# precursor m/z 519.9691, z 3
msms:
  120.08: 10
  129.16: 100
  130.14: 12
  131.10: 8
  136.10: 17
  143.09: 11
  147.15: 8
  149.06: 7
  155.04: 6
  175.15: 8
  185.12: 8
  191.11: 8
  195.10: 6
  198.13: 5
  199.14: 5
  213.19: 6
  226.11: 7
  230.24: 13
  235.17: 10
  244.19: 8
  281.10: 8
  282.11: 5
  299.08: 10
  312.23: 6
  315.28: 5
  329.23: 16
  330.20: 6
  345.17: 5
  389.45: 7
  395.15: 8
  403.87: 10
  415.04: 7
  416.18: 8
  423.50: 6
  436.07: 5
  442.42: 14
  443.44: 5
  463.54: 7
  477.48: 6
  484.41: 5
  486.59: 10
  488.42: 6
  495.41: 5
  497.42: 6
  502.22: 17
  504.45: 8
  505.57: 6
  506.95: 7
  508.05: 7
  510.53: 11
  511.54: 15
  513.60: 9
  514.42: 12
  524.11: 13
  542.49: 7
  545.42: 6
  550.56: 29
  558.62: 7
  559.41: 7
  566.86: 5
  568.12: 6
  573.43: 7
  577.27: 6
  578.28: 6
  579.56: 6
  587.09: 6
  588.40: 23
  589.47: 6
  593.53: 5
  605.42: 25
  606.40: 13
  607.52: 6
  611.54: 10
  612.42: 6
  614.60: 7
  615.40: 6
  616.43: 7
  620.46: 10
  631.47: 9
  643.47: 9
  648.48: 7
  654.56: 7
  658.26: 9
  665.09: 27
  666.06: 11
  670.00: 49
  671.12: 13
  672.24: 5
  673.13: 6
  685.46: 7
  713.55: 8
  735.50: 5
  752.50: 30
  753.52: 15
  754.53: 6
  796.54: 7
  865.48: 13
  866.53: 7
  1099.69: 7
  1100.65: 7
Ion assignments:
y1+: 175.15
y3+: 329.23
y4+: 442.42
y5+: 605.42
y6+: 752.50
y7+: 865.48
y8++: 502.22
y9+: 1099.69
y9++: 550.56
y10++: 614.60
y11++: 665.09
y12+++: 486.59
b2+: 230.24
b7++: 403.87
b8++: 477.48
y3-NH3+: 312.23
y5-NH3+: 588.40
b2-NH3+: 213.19
precursor-H2O+++: 514.42
imm(F): 120.08
imm(Y): 136.10
y4+ iso1: 443.44
y5-NH3+ iso1: 589.47
y5+ iso1: 606.40
y6+ iso1: 753.52
y7+ iso1: 866.53
Peptide call: TKTKPHLFYIPGR
Certainty: 99%
Theoretical neutral mass: 1556.8827 Da
Precursor error: +1.8 ppm
Backbone bonds with an ion: 11 of 12
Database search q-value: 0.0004
Order not shown by the fragments: P11-G12

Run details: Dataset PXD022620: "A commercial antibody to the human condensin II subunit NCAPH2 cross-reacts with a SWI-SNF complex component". Sampled organism(s): Homo sapiens. Conditions of this sample: extract: on-bead tryptic digest of immunoprecipitate; method: Orbitrap Fusion. Peptides were produced with trypsin as the protease. Fragmentation method: HCD. Fragment m/z values are accurate only to about 0.5.